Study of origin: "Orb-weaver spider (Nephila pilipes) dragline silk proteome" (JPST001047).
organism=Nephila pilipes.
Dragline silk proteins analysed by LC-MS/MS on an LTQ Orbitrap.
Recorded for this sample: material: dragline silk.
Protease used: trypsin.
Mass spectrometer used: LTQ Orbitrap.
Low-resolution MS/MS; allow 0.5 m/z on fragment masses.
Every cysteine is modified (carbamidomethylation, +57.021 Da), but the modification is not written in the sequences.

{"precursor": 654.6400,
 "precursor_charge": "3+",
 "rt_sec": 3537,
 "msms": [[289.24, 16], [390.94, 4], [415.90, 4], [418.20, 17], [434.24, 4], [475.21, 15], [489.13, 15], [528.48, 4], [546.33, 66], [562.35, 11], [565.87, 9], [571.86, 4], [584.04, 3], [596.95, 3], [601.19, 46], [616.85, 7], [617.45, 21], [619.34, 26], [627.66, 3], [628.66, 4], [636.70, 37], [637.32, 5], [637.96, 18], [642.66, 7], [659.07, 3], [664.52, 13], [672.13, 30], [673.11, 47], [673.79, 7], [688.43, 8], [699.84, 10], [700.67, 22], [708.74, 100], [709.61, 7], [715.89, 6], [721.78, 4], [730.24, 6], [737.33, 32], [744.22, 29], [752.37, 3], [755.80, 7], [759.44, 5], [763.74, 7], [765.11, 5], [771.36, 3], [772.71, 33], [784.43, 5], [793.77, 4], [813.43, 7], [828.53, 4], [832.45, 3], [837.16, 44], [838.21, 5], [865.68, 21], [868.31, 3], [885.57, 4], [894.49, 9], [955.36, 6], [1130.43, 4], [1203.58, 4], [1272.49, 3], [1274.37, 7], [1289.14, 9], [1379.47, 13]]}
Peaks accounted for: 289.24: y3 +GGR, 418.20: y4 +E, 475.21: y5 +G, 562.35: y6 +S, 619.34: y7 +G, 832.45: y10 +AAA, 765.11: y20++, 434.24: b5, 1130.43: b15, 565.87: b15++, 601.19: b16++ +A, 636.70: b17++ +A, 672.13: b18++ +A, 700.67: b19++ +G, 744.22: b20++ +S, 772.71: b21++ +G, 837.16: b22++ +E, 784.43: y21-H2O++, 771.36: b10-H2O, 617.45: a8, 894.49: b24++ or y23-H2O++
Proposed sequence: GVGYGPGGGSGAAAAAAAGSGEGGR [90%]
Modified residues: none
Elemental formula: C79H124N28O31
Explained intensity: 44%
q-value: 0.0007
Source protein: Major ampullate spidroin 3B variant 1 (MaSp3B1, A0A8X6QY90)
Location: 442-466
Species: Nephila pilipes
Neutral mass: 1960.898 Da
Order taken from the database: G1-G5, P6-A15, G23-R25